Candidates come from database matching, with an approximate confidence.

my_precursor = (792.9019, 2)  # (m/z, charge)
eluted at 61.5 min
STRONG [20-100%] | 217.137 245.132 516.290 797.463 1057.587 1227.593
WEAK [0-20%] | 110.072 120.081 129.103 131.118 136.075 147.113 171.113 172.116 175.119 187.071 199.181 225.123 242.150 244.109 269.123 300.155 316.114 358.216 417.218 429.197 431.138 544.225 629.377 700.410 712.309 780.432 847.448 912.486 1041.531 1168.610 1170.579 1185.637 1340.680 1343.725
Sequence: MILGEEDPAIVQNR (confidence 90%)
Modifications: none | Backbone bonds with an ion: 11 of 13 | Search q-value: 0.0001 | Precursor neutral mass: 1583.789 Da | Residues whose order the peaks leave open: M1-I2, Q12-N13
Peak assignments: y1 = 175.12, y3 = 417.22, y4 = 516.29, y5 = 629.38, y6 = 700.41, y7 = 797.46, y8 = 912.49, y9 = 1041.53, y10 = 1170.58, y11 = 1227.59, y12 = 1340.68, b2 = 245.13, b3 = 358.22, y7-NH3 = 780.43, a2 = 217.14, int. LG = 171.11, int. GE = 187.07, int. LGE = 300.16, int. GEE = 316.11, int. LGEE = 429.20, int. GEED = 431.14

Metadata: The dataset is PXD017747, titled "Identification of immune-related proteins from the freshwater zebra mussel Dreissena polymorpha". Organism(s): Dreissena polymorpha. Digest: trypsin. Which instrument? Q Exactive HF.